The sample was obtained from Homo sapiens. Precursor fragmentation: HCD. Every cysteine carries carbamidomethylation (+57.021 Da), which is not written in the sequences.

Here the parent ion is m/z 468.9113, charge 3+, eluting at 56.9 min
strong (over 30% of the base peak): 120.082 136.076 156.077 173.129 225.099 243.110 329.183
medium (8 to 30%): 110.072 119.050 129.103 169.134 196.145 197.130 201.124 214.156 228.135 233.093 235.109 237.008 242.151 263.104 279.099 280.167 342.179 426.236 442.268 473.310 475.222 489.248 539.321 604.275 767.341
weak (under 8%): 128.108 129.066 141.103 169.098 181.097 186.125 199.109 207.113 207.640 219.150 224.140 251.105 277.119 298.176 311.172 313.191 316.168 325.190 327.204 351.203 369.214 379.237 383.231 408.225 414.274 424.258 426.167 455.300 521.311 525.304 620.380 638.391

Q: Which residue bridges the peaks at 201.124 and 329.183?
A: Peak-to-peak difference 128.059; matches glutamine (Q), residue mass 128.059.

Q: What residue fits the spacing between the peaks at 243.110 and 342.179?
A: The step is 99.069; valine (V) has residue mass 99.068 and matches it.

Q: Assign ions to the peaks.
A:
  110.072 imm H
  120.082 imm F
  136.076 imm Y
  156.077 y1
  169.134 internal PV-CO
  173.129 a2
  197.130 internal PV
  201.124 b2
  214.156 internal QI-CO
  225.099 y2-H2O
  228.135 internal VQ
  235.109 internal DF-CO
  242.151 internal QI
  243.110 y2
  251.105 internal YD-CO
  263.104 internal DF
  279.099 internal YD
  311.172 b3-H2O
  329.183 b3
  342.179 y3
  414.274 a4
  424.258 b4-H2O
  426.167 internal YDF
  442.268 b4
  475.222 internal PVYD
  489.248 y4
  521.311 b5-H2O
  539.321 b5
  604.275 y5
  620.380 b6-H2O
  638.391 b6
  767.341 y6

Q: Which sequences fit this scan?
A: {"TVQIPVYDFVSH": "very strong, 99%"}